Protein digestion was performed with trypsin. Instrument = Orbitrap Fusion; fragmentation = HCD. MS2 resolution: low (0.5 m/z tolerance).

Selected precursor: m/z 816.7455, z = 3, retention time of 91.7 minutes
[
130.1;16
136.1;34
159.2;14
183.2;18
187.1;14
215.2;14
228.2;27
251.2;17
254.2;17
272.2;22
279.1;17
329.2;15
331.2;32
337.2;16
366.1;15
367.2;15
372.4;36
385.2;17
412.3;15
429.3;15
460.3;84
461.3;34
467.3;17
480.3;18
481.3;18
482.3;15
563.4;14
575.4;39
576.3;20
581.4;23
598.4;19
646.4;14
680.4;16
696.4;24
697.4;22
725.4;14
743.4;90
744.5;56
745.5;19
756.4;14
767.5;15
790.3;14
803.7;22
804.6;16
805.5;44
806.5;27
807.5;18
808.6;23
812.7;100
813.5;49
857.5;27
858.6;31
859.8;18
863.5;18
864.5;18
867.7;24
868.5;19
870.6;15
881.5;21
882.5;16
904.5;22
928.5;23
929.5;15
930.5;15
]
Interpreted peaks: y4+ at 460.3, y5+ at 575.4, y6+ at 646.4, y7+ at 743.4, y7++ at 372.4, y8+ at 857.5, y8++ at 429.3, y9+ at 928.5, y16++ at 812.7, b3+ at 272.2, b6+ at 598.4, y7-H2O+ at 725.4, b3-H2O+ at 254.2, b4-H2O+ at 367.2, b5-H2O+ at 481.3, b6-NH3+ at 581.4, b9-H2O+ at 904.5, b4+ or y3-H2O+ at 385.2, y4+ isotope at 461.3, y7+ isotope at 744.5, y9+ isotope at 929.5
Putative peptide: GITINVVQPGPIDTDANPAN[Deamidated]GPMR
Chance of being right: 0.85
Alternatives: none
Elemental formula: C104H170N30O36S
Precursor mass error: +1.3 ppm
Share of listed intensity explained: 45%
Bonds covered: 9 of 23